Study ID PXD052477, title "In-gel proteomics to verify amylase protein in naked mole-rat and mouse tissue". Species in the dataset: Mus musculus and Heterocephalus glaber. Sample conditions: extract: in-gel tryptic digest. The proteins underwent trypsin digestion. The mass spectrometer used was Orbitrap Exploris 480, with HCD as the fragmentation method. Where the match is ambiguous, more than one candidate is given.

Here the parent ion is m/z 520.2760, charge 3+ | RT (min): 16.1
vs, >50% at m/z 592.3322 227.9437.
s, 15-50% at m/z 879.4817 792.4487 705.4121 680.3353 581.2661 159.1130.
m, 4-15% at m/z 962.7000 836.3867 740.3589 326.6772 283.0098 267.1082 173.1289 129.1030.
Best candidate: SVHEQVSSISETKK
Probability: 90%
Modified residues: none
Calculated mass: 1557.7999 Da
Error: +4.0 ppm
Neutral mass: 1557.806 Da
Stretches of unproven order: S1-Q5, S10-K14
Fragment ions:
y1-H2O+: 129.1030
a2+: 159.1130
internal-HE: 267.1082
b5+: 581.2661
y5+: 592.3322
b6+: 680.3353
y6+: 705.4121
y7+: 792.4487
b8-H2O+: 836.3867
y8+: 879.4817